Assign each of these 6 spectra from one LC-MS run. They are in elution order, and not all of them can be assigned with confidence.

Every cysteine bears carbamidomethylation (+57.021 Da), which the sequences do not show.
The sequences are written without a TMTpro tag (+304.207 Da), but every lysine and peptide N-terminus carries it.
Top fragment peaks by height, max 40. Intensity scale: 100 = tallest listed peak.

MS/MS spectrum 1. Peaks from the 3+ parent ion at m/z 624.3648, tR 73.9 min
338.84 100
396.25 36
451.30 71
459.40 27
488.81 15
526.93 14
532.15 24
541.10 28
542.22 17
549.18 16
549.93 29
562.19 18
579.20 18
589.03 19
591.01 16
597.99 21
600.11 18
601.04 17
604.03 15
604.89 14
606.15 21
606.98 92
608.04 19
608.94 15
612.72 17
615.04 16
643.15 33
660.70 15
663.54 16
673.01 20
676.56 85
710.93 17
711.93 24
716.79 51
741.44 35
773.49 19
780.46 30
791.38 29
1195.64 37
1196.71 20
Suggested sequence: IELLGSYDPQK
Probability: 0.90
Stretches of unproven order: I1-L4, G5-S6, P9-Q10
Assigned peaks:
338.84 100 y3^2+
396.25 36 y4^2+
451.30 71 y1
459.40 27 b6^2+
488.81 15 unknown
526.93 14 unknown
532.15 24 unknown
541.10 28 unknown
542.22 17 unknown
549.18 16 unknown
549.93 29 y7^2+
562.19 18 unknown
579.20 18 unknown
589.03 19 unknown
591.01 16 unknown
597.99 21 unknown
600.11 18 unknown
601.04 17 unknown
604.03 15 unknown
604.89 14 unknown
606.15 21 unknown
606.98 92 unknown
608.04 19 unknown
608.94 15 unknown
612.72 17 unknown
615.04 16 unknown
643.15 33 unknown
660.70 15 unknown
663.54 16 unknown
673.01 20 unknown
676.56 85 y3
710.93 17 b10^2+
711.93 24 unknown
716.79 51 unknown
741.44 35 unknown
773.49 19 b4
780.46 30 unknown
791.38 29 y4
1195.64 37 b8
1196.71 20 b8 13C

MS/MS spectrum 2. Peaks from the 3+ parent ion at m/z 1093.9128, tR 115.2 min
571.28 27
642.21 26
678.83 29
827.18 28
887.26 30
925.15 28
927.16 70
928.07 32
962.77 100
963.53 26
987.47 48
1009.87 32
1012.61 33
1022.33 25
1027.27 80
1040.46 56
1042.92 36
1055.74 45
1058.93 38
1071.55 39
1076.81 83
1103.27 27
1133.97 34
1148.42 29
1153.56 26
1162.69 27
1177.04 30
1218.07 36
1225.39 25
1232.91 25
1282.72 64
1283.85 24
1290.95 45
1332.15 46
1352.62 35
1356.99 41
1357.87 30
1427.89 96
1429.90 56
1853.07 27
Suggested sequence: ILEAVGLQDIAPSPAAFPNFEDSTLFGR
Probability: 0.90
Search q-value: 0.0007
Protein's organism: Homo sapiens
Stretches of unproven order: I1-V5, G6-Q8, D9-I10, P12-A16, P18-N19, F20-R28
Assigned peaks:
571.28 27 unknown
642.21 26 y11^2+
678.83 29 unknown
827.18 28 unknown
887.26 30 unknown
925.15 28 unknown
927.16 70 y17^2+
928.07 32 unknown
962.77 100 y18^2+
963.53 26 unknown
987.47 48 unknown
1009.87 32 unknown
1012.61 33 unknown
1022.33 25 unknown
1027.27 80 unknown
1040.46 56 unknown
1042.92 36 unknown
1055.74 45 unknown
1058.93 38 unknown
1071.55 39 y9
1076.81 83 y20^2+
1103.27 27 unknown
1133.97 34 unknown
1148.42 29 unknown
1153.56 26 unknown
1162.69 27 unknown
1177.04 30 unknown
1218.07 36 unknown
1225.39 25 y23^2+
1232.91 25 unknown
1282.72 64 y11
1283.85 24 y11 13C
1290.95 45 unknown
1332.15 46 unknown
1352.62 35 unknown
1356.99 41 b10
1357.87 30 b10 13C
1427.89 96 b11
1429.90 56 y12
1853.07 27 y17

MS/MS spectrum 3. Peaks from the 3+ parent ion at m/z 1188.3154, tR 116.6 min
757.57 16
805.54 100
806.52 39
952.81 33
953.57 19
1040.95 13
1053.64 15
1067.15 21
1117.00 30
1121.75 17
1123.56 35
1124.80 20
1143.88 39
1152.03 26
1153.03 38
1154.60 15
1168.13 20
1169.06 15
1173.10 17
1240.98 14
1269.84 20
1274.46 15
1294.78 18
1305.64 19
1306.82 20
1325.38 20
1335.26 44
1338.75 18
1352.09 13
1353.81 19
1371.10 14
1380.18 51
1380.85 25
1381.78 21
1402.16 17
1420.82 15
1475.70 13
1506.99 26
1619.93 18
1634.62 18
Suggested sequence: YLQTALEGLGGVIDAGGETQGYLFPSGLK
Probability: 0.60
Runners-up: another sequence or form (0.40)
Assigned peaks:
757.57 16 unknown
805.54 100 y5
806.52 39 y5 13C
952.81 33 y6
953.57 19 unknown
1040.95 13 unknown
1053.64 15 unknown
1067.15 21 unknown
1117.00 30 unknown
1121.75 17 unknown
1123.56 35 b7
1124.80 20 unknown
1143.88 39 unknown
1152.03 26 unknown
1153.03 38 unknown
1154.60 15 unknown
1168.13 20 b21^2+
1169.06 15 unknown
1173.10 17 unknown
1240.98 14 b22-18^2+
1269.84 20 unknown
1274.46 15 unknown
1294.78 18 unknown
1305.64 19 unknown
1306.82 20 unknown
1325.38 20 unknown
1335.26 44 unknown
1338.75 18 unknown
1352.09 13 unknown
1353.81 19 unknown
1371.10 14 unknown
1380.18 51 b24^2+
1380.85 25 unknown
1381.78 21 unknown
1402.16 17 unknown
1420.82 15 unknown
1475.70 13 unknown
1506.99 26 b12
1619.93 18 b13
1634.62 18 unknown

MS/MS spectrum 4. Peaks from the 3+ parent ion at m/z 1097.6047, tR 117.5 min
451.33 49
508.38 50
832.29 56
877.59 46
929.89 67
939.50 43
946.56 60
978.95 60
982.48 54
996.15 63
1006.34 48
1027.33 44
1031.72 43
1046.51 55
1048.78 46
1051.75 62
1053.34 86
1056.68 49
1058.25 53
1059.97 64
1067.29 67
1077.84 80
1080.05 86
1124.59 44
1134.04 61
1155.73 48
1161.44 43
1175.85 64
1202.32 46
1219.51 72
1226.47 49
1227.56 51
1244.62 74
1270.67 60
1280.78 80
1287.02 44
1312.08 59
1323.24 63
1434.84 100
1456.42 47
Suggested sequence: YVWAATAGGVFQSITPIEIDM[Oxidation]IVGK
Probability: 0.90
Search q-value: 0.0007
Protein's organism: Homo sapiens
Stretches of unproven order: Y1-G8, G9-V10, F11-T15, P16-I19, D20-V23
Assigned peaks:
451.33 49 y1
508.38 50 y2
832.29 56 unknown
877.59 46 unknown
929.89 67 unknown
939.50 43 unknown
946.56 60 unknown
978.95 60 unknown
982.48 54 y6
996.15 63 unknown
1006.34 48 y15^2+
1027.33 44 unknown
1031.72 43 unknown
1046.51 55 unknown
1048.78 46 unknown
1051.75 62 unknown
1053.34 86 unknown
1056.68 49 unknown
1058.25 53 unknown
1059.97 64 unknown
1067.29 67 unknown
1077.84 80 unknown
1080.05 86 unknown
1124.59 44 b8
1134.04 61 unknown
1155.73 48 unknown
1161.44 43 unknown
1175.85 64 unknown
1202.32 46 unknown
1219.51 72 unknown
1226.47 49 unknown
1227.56 51 unknown
1244.62 74 unknown
1270.67 60 unknown
1280.78 80 b10
1287.02 44 unknown
1312.08 59 unknown
1323.24 63 unknown
1434.84 100 y10
1456.42 47 unknown

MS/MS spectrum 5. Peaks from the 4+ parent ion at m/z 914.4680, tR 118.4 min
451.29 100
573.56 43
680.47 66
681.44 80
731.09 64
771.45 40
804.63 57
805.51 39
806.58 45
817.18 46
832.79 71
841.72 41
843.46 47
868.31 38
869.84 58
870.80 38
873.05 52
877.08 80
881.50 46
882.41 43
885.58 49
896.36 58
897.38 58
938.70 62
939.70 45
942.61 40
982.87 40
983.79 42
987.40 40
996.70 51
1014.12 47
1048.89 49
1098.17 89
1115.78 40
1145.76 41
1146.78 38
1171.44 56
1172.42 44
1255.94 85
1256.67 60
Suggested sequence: SGPEYASFFAVM[Oxidation]GASAAMVFSALGAAYGTAK
Probability: 0.80
Runners-up: SGPEYASFFAVMGASAAM[Oxidation]VFSALGAAYGTAK (0.05)
The peaks do not settle the modification site.
Protein's organism: Homo sapiens
Assigned peaks (top candidate):
451.29 100 y1
573.56 43 unknown
680.47 66 y4
681.44 80 unknown
731.09 64 unknown
771.45 40 unknown
804.63 57 unknown
805.51 39 unknown
806.58 45 unknown
817.18 46 unknown
832.79 71 unknown
841.72 41 unknown
843.46 47 y5
868.31 38 unknown
869.84 58 unknown
870.80 38 unknown
873.05 52 unknown
877.08 80 unknown
881.50 46 y15^2+
882.41 43 unknown
885.58 49 unknown
896.36 58 unknown
897.38 58 unknown
938.70 62 unknown
939.70 45 unknown
942.61 40 unknown
982.87 40 b17^2+
983.79 42 unknown
987.40 40 unknown
996.70 51 unknown
1014.12 47 unknown
1048.89 49 b18^2+
1098.17 89 y20^2+ or b19^2+
1115.78 40 unknown
1145.76 41 unknown
1146.78 38 unknown
1171.44 56 b20^2+
1172.42 44 unknown
1255.94 85 unknown
1256.67 60 y23^2+

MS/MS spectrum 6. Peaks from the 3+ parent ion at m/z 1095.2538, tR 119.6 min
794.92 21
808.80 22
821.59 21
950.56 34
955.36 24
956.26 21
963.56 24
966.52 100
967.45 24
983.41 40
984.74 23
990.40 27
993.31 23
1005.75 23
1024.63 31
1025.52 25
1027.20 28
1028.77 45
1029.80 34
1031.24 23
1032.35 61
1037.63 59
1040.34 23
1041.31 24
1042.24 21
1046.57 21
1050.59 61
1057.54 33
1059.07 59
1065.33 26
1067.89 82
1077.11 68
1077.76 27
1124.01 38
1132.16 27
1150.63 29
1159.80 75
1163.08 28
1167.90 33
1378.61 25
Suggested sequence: TSLYLAASASAEFFADIALAPM[Oxidation]EAAK
Probability: 0.60
Runners-up: another sequence or form (0.40)
Assigned peaks:
794.92 21 unknown
808.80 22 b13^2+
821.59 21 unknown
950.56 34 unknown
955.36 24 unknown
956.26 21 unknown
963.56 24 unknown
966.52 100 y6
967.45 24 y6 13C
983.41 40 unknown
984.74 23 unknown
990.40 27 unknown
993.31 23 unknown
1005.75 23 unknown
1024.63 31 b7
1025.52 25 b7 13C
1027.20 28 unknown
1028.77 45 unknown
1029.80 34 unknown
1031.24 23 unknown
1032.35 61 b17^2+
1037.63 59 y7
1040.34 23 unknown
1041.31 24 unknown
1042.24 21 unknown
1046.57 21 unknown
1050.59 61 unknown
1057.54 33 unknown
1059.07 59 unknown
1065.33 26 unknown
1067.89 82 b18^2+
1077.11 68 unknown
1077.76 27 unknown
1124.01 38 b19^2+
1132.16 27 unknown
1150.63 29 y8
1159.80 75 b20^2+
1163.08 28 unknown
1167.90 33 unknown
1378.61 25 unknown

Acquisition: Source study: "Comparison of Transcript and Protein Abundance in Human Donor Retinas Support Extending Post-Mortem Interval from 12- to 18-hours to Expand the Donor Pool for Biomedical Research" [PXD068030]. Organism(s): Homo sapiens. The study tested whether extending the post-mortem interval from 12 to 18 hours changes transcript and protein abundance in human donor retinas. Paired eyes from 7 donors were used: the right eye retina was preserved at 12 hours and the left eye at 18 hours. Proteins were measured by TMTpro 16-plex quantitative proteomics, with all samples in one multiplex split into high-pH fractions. Sample conditions: material: retina (macular punch inferior to fovea); mixed in multiplex: post-mortem interval 12 h and 18 h, 7 donors; fraction: high pH fraction 90% acetonitrile. The protein sample was treated with trypsin for digestion. The mass spectrometer used was Orbitrap Eclipse, with CID as the fragmentation method. Expect fragment mass errors of up to 0.5 m/z.